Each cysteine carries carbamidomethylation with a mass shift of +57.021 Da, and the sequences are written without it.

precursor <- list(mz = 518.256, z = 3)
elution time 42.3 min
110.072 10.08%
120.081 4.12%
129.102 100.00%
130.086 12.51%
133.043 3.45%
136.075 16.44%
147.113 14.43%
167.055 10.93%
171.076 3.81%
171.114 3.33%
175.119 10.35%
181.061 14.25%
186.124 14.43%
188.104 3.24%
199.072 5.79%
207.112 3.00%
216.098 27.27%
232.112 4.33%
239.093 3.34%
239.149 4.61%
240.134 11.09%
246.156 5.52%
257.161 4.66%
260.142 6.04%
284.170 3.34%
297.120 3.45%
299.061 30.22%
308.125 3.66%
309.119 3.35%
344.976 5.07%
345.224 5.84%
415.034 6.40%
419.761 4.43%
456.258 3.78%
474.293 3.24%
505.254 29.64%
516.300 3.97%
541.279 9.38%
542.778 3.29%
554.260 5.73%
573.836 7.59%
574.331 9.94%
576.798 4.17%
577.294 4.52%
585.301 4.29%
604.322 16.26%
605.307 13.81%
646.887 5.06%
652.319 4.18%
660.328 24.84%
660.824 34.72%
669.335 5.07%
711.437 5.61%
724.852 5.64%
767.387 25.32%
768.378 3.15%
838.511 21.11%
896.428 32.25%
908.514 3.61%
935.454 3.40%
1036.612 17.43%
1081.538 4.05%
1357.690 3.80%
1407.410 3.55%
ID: SQQGAGKEYVCVAR (99%)
Elemental formula: C64H105N21O22S; Explained intensity: 45%; Backbone bonds with an ion: 11 of 13; Stretches of unproven order: S1-Q2, G6-K7
Interpreted peaks: immonium C(cam) at 133.04; immonium Y at 136.08; int. VA at 171.11; y1 at 175.12; int. GK at 186.12; a2 at 188.10; b2-NH3 at 199.07; b2 at 216.10; y2 at 246.16; int. AGK at 257.16; y3 at 345.22; y4 at 505.25; y9++ at 541.28; y10++ at 576.80; y10++ 13C at 577.29; y5 at 604.32; y11++ at 605.31; y12-H2O++ at 660.33; y12-NH3++ at 660.82; y12++ at 669.34; y13-NH3++ at 724.85; y6 at 767.39; y7 at 896.43; y9 at 1081.54

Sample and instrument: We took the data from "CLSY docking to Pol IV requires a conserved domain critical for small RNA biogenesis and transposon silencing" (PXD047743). The sample was prepared from Arabidopsis thaliana. Immunoprecipitation and mass spectrometry of Pol IV complexes from Arabidopsis flowers. NRPD1-3xFLAG variants (wild type, CYC to AAA, YPMF to AAAA) were expressed in nrpd1-3 mutants to test association with CLSY proteins. Non-transgenic wild type controls were used for CLSY IPs. enzyme=trypsin. Spectrometer: Q Exactive.